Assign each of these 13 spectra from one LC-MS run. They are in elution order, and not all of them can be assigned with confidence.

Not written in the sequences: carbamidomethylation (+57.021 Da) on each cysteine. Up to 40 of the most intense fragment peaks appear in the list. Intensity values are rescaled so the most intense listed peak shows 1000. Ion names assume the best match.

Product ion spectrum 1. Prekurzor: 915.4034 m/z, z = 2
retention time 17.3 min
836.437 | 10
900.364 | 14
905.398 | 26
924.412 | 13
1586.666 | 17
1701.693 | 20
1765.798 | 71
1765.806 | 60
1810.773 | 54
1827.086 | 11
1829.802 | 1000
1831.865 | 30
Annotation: y8 (924.412); y14 (1586.666); y15 +N(+0.98) (1701.693); prec (1829.802)
Plausible peptides:
1) KN(+0.98)SSQSSWGTNDDM(+15.99)KK (confidence 45%)
2) KNSSQ(+0.98)SSWGTNDDM(+15.99)KK (confidence 5%)
3) KNSSQSSWGTNDDM(+15.99)KK picked at isotope +1 (confidence 5%)
4) other (confidence 45%)

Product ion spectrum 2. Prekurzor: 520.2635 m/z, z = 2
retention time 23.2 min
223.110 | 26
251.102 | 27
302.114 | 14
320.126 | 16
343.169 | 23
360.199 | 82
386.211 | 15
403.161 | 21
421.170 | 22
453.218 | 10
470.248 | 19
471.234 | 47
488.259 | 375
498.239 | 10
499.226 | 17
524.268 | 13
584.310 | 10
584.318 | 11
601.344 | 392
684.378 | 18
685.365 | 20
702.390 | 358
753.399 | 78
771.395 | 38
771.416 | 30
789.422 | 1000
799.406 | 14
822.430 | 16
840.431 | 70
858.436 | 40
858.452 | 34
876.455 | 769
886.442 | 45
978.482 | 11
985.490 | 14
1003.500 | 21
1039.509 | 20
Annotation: y3 +NAR (360.199); y4 +Q (488.259); y5 +L (601.344); y6 +T (702.390); y7 +S (789.422); y8 +S (876.455); b2 +YS (251.102); y3-NH3 (343.169); y4-H2O (470.248); y4-NH3 (471.234); y5-NH3 (584.318); y6-H2O (684.378); y6-NH3 (685.365); y7-H2O (771.416); y7-H2O^2 (386.211); y8-H2O (858.436); b3-H2O (320.126); b4-H2O (421.170); a2 (223.110)
Plausible peptides:
1) YSSTLQNAR (confidence 99%)
Elemental formula: C43H70N14O16
Termini: one end was not made by the enzyme

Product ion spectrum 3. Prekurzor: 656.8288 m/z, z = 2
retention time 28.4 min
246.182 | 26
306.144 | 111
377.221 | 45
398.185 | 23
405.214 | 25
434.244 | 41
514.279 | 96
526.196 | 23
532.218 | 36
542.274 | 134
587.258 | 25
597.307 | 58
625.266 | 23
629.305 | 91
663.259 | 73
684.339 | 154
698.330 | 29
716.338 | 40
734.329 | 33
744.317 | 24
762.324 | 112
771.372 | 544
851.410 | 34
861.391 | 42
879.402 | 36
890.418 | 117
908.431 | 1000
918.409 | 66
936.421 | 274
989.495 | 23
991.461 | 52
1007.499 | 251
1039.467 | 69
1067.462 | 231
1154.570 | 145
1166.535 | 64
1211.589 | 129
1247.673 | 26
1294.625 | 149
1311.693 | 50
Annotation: y2 +VK (246.182); y3 +M (377.221); y4 +G (434.244); y5 +Y (597.307); y6 +S (684.339); y7 +S (771.372); y8 +H (908.431); y9 +V (1007.499); y10 +F (1154.570); y11 +G (1211.589); b3 +TGF (306.144); b4 +V (405.214); b5 +H (542.274); b6 +S (629.305); b7 +S (716.338); b8 +Y (879.402); b9 +G (936.421); b10 +M (1067.462); b11 +V (1166.535); y8-H2O (890.418); y9-H2O (989.495); b7-H2O (698.330); b8-H2O (861.391); b9-H2O (918.409); a5 (514.279); a8 (851.410); a10 (1039.467)
Plausible peptides:
1) TGFVHSSYGMVK (confidence 99%)
Elemental formula: C59H89N15O17S
Protein's organism: Chryseobacterium nematophagum
Termini: one end was not made by the enzyme

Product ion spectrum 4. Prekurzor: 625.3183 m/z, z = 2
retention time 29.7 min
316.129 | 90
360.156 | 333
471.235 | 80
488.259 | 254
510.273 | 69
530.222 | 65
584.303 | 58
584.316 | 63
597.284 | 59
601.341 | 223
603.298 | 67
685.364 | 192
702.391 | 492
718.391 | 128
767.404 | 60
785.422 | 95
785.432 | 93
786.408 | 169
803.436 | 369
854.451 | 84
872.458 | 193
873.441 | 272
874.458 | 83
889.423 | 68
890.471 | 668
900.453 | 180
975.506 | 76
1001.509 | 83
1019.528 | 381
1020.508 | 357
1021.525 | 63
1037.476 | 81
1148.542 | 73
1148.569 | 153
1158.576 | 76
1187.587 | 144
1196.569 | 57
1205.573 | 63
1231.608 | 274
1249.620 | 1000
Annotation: y4 (488.259); y5 +L (601.341); y6 +T (702.391); y7 +T (803.436); y8 +S(-18.01) (872.458); y9 +F (1019.528); y9^2 (510.273); y10 +E (1148.569); y4-NH3 (471.235); y5-NH3 (584.316); y6-NH3 (685.364); y7-H2O (785.422); y7-NH3 (786.408); y8-H2O (854.451); y9-H2O (1001.509); b3-H2O (360.156); b5-H2O (530.222); prec (1249.620)
Plausible peptides:
1) TEFS(-18.01)TTLQNAR (confidence 65%)
2) other (confidence 35%)

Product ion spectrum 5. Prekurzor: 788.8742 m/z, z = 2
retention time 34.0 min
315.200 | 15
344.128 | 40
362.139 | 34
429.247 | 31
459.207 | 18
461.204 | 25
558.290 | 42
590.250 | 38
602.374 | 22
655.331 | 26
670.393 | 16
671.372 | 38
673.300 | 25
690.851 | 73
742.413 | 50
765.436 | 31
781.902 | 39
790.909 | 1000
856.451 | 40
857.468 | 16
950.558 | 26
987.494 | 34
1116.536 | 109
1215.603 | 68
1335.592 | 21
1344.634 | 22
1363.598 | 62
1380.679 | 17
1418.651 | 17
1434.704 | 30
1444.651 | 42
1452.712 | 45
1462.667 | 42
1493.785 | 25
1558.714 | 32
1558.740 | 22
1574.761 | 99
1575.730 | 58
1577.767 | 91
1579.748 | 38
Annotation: y3 +PAK (315.200); y4 +N (429.247); y5 +Q(+0.98) (558.290); y6 +I (671.372); y7 +A (742.413); y8 +N (856.451); y9 +M (987.494); y10 +Q(+0.98) (1116.536); y11 +V (1215.603); y12 +E (1344.634); b3 +MTE (362.139); b4 +V (461.204); b5 +Q(+0.98) (590.250); b3-H2O (344.128); TEVQ(+0.98) internal (459.207)
Plausible peptides:
1) MTEVQ(+0.98)MNAIQ(+0.98)NPAK (confidence 95%)
Elemental formula: C65H109N17O24S2
Protein's organism: Chryseobacterium nematophagum

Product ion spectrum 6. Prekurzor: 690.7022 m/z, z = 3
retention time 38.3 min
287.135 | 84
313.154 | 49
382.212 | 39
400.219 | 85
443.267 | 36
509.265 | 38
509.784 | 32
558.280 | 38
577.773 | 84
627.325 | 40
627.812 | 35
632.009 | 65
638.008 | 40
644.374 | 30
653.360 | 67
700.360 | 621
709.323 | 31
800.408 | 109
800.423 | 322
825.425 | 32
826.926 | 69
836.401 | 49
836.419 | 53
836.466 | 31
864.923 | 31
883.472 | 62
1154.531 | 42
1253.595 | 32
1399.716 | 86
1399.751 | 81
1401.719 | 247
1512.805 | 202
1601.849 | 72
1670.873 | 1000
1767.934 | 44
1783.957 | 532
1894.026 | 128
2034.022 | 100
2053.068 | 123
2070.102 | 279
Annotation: y9^2 (509.265); y13 (1399.716); y13^2 (700.360); y14 +I (1512.805); y15^2 +S (800.423); y16 +A (1670.873); y17 +L (1783.957); y18^3 +Q (638.008); b3 +TGQ (287.135); b4 +L (400.219); y16-H2O^2 (826.926); y17-H2O^2 (883.472); b4-H2O (382.212); b7-H2O (653.360)
Plausible peptides:
1) TGQLASIPIGDN(+0.98)GRNSIEVK (confidence 55%)
2) TGQLASIPIGDNGRN(+0.98)SIEVK (confidence 20%)
3) other (confidence 25%)

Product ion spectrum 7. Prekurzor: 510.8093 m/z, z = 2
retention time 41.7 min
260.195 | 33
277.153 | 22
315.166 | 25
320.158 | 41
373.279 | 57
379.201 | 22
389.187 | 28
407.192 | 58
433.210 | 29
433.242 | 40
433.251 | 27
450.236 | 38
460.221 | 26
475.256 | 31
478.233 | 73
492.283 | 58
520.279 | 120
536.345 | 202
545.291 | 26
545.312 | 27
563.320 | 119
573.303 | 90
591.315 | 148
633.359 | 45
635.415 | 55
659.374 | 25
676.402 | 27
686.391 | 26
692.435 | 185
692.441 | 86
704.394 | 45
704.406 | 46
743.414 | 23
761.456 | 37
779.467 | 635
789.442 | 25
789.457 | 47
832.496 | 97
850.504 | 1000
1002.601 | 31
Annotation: y2 +LK (260.195); y3 +L (373.279); y4 +Y (536.345); y5 +V (635.415); y6 +G (692.435); y7 +S (779.467); y8 +A (850.504); y7-H2O (761.456); y8-H2O (832.496); b8-H2O (743.414); YL internal (277.153); ASGV internal (315.166); GVY internal (320.158); SGVY internal (407.192); GVYL internal (433.242)
Plausible peptides:
1) GIASGVYLLK (confidence 99%)
Elemental formula: C48H81N11O13
Termini: one end was not made by the enzyme

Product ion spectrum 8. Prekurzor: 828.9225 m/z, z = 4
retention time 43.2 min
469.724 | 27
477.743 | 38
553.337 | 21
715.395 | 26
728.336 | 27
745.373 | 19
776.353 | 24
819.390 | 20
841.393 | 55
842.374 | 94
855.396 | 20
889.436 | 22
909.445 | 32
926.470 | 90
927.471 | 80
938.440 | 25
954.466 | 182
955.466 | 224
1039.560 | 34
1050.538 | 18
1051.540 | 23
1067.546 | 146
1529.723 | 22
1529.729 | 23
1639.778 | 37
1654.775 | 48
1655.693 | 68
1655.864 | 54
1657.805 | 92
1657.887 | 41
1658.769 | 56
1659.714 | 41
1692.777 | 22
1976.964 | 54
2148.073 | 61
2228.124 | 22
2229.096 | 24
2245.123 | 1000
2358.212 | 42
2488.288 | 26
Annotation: y7 (776.353); y8 +I (889.436); y13 (1529.729); y14 +Y (1692.777); y19 (2148.073); y20 +P (2245.123); y21 +I (2358.212); b7 (841.393); b8 +L (954.466); b8^2 (477.743); b9 +I (1067.546); y20-NH3 (2228.124); b9-NH3 (1050.538); a9 (1039.560); PGIATL internal (553.337); b8 isotope (955.466); b9-NH3 isotope (1051.540)
Plausible peptides:
1) VN(+0.98)RQNNNLIPGIATLYPHKYDIDANNQSK picked at isotope +1 (confidence 55%)
2) VNRQ(+0.98)NNNLIPGIATLYPHKYDIDANNQSK picked at isotope +1 (confidence 15%)
3) other (confidence 30%)

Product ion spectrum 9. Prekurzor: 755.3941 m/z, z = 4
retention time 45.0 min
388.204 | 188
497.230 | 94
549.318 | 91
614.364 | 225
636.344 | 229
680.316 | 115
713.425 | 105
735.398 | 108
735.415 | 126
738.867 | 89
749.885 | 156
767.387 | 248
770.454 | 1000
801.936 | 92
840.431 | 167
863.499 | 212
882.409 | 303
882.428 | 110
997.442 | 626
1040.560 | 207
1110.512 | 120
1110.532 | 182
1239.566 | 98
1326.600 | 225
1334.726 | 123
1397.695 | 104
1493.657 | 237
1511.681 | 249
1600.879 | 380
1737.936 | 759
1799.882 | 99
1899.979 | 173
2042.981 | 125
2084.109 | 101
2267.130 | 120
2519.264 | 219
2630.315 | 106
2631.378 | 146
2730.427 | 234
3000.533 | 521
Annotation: y6 (735.398); y7 +K (863.499); y14 (1600.879); y15 +H (1737.936); y23 (2631.378); y24 +V (2730.427); b3 +CKV (388.204); b16 (1799.882); b18 +Q(+0.98)N (2042.981); b20-NH3 (2267.130)
Plausible peptides:
1) CKVIDNGFAIYHGPINQ(+0.98)NLKFENVVK (confidence 20%)
2) CKVIDNGFAIYHGPINQN(+0.98)LKFENVVK (confidence 20%)
3) CKVIDNGFAIYHGPIN(+0.98)QNLKFENVVK (confidence 15%)
4) CKVIDN(+0.98)GFAIYHGPINQNLKFENVVK (confidence 15%)
5) other (confidence 30%)

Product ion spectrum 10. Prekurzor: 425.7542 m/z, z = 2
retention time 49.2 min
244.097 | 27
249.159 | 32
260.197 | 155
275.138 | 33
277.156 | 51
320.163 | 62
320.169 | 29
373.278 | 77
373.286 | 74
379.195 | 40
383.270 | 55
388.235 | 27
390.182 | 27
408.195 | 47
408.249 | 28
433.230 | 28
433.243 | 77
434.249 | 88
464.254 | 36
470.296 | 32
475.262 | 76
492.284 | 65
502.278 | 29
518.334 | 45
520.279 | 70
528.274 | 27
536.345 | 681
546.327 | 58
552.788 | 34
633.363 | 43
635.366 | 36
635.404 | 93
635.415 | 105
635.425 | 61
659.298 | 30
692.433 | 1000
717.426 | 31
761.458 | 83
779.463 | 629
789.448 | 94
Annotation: y2 +LK (260.197); y3 +L (373.278); y4 +Y (536.345); y5 +V (635.415); y6 +G (692.433); y7 +S (779.463); y4-H2O (518.334); y7-H2O (761.458); YL-CO internal (249.159); YL internal (277.156); GVY internal (320.163); GVYL internal (433.243)
Plausible peptides:
1) ASGVYLLK (confidence 99%)
Elemental formula: C40H67N9O11
Termini: one end was not made by the enzyme

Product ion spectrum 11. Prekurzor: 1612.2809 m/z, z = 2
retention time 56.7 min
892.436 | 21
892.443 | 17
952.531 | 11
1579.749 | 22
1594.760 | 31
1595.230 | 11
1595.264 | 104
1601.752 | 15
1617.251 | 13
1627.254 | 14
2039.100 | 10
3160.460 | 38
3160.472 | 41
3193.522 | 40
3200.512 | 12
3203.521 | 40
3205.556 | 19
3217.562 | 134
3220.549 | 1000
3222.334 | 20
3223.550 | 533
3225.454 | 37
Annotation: y8 (892.443); b8 (952.531)
Plausible peptides:
1) IEQQINILNADFAGTN(+0.98)SDASNIPSEFDAVK picked at isotope +1 (confidence 50%)
2) other (confidence 50%)

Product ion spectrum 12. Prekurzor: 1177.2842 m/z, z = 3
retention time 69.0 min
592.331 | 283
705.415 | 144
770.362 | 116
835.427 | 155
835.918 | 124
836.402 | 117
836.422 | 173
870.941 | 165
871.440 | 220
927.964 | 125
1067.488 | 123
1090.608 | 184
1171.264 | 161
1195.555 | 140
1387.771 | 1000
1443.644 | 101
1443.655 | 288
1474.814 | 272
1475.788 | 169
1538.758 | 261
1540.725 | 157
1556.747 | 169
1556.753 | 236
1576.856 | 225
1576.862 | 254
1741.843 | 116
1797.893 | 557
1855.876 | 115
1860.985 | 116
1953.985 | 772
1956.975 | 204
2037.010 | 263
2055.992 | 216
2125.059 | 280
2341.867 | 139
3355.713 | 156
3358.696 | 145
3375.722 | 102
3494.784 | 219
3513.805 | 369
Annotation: y6 (592.331); y7 +L (705.415); y11 (1090.608); y14 +PTV (1387.771); y15 +S (1474.814); y19 (1860.985); b10 (1067.488); b11 +Q (1195.555); b13 +FT (1443.655); b14 +L (1556.753); b17 +LAN(+0.98) (1855.876); b19 +VT (2055.992); y32-H2O (3355.713); b14-H2O (1538.758); b20-H2O (2125.059); prec-H2O^3 (1171.264)
Plausible peptides:
1) GVPPCNNSQLQFTLLAN(+0.98)VTSPTVNSAILSATSVK (confidence 60%)
2) other (confidence 40%)

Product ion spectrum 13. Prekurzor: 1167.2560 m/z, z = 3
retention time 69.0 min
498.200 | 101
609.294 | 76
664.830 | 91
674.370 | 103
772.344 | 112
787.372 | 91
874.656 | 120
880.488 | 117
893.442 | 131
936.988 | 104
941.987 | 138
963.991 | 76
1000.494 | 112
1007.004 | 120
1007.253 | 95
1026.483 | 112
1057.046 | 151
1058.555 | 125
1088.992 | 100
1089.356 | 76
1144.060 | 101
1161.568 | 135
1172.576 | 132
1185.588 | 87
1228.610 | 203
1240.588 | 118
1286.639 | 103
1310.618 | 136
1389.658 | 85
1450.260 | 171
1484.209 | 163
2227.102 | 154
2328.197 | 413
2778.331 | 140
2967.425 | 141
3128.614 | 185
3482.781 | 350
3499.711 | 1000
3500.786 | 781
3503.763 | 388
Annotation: no ion series assigned
Plausible peptides: unassigned

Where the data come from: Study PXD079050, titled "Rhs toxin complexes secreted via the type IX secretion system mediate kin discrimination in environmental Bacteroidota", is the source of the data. Sample: Chryseobacterium nematophagum. Conditions of this sample: material: culture supernatant (secreted proteins); genotype: wild type; time: overnight culture; extract: TCA precipitation. Peptides were produced with trypsin as the protease. Instrument used: timsTOF HT.